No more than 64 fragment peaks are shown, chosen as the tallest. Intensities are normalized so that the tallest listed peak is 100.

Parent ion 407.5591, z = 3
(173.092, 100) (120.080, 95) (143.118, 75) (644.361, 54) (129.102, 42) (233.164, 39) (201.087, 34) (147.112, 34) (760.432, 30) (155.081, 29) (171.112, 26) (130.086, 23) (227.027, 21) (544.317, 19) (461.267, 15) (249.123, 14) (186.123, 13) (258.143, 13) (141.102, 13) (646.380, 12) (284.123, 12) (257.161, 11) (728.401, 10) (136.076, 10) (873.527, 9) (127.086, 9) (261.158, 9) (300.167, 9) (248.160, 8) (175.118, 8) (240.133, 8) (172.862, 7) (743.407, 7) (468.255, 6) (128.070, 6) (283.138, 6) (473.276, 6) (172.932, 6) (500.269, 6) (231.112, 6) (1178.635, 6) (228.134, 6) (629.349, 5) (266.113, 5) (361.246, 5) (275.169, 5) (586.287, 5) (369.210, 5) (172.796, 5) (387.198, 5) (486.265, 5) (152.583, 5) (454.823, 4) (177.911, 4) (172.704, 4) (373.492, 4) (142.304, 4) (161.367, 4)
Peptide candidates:
#1 AEFLNK(+57.02)SVQK [0.90]
Modified residues: carbamidomethylation on K6 | Chemical formula: C54H89N15O17 | Mass error: -0.5 ppm | Cleavages seen: 7 of 9 | Taxon: Homo sapiens | Precursor neutral mass: 1219.655 Da | Order taken from the database: A1-E2, S7-V8
What each peak is: a2 173.092, imm. F 120.080, y1-18 129.102, internal FL-28 233.164, b2 201.087, y1 147.112, y6 760.432, y1-17 130.086, y4 461.267, y2-17 258.143, y5 646.380, y2-18 257.161, y7 873.527, internal FL 261.158, internal NK(+57.02) 300.167, y6-17 743.407, internal LN 228.134, y5-17 629.349, y2 275.169, internal NK(+57.02)S 387.198, internal NK(+57.02)SV 486.265

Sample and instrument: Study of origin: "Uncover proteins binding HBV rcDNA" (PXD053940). Sample source (organism): Homo sapiens. Sample details: strain: HepG2-NTCP-K7; material: cell extract; time: 5 min; extract: streptavidin bead pull-down, urea elution. Digestion: trypsin. Mass spectrometer Orbitrap Exploris 480, fragmentation HCD.